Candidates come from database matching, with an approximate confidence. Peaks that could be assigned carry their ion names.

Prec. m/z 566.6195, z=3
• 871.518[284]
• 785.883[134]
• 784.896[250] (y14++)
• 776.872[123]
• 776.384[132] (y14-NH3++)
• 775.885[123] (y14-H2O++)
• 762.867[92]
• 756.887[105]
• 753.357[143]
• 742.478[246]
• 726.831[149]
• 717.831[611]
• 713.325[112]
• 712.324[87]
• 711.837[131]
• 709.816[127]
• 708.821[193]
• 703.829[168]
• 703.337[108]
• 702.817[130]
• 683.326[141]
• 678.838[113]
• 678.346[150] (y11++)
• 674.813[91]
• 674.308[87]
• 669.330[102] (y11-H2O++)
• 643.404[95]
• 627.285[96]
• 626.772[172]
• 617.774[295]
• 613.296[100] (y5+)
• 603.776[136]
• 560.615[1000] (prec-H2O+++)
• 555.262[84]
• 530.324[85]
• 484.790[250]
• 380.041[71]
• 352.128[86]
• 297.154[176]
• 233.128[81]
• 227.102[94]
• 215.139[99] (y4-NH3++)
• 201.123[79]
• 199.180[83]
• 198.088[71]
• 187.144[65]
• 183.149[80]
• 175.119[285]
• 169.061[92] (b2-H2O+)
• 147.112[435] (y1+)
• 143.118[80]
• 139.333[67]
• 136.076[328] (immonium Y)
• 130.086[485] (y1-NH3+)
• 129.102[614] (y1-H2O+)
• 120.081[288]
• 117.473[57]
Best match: EGGVLQQPLYELSVK plus a calcium ion in place of two protons (+37.947 Da), site not determined
Confidence in the match: long shot
Other possibilities: none
Observed mass: 1696.837 Da

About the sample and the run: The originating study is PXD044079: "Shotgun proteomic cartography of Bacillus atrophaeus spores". Sampled organism(s): Bacillus atrophaeus ATCC 9372. Sample details: strain: ATCC 9372; material: spores; extract: SDS-PAGE single band, trypsin digest. The protease used was trypsin. The mass spectrometer was Q Exactive HF.